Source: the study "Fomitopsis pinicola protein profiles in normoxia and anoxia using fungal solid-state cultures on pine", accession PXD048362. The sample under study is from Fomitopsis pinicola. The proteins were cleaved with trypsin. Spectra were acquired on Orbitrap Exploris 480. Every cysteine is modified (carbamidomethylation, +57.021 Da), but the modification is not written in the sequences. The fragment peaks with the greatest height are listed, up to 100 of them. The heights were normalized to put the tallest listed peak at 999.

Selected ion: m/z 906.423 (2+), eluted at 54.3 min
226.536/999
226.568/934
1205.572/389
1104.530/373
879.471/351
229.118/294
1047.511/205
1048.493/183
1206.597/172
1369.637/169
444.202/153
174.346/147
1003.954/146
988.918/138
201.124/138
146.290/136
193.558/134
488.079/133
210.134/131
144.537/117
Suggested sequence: VENTYTGPMSDELVEK, 90%
Modified residues: none; Theoretical neutral mass: 1810.8295 Da; Share of listed intensity explained: 29%; Protein match: Calnexin (FOMPIDRAFT_1040529, S8FQB4); Residues: 463-478; Precursor neutral mass: 1810.831 Da
Peaks accounted for:
201.124 → a2
229.118 → b2
444.202 → b4
1047.511 → y9
1104.530 → y10
1205.572 → y11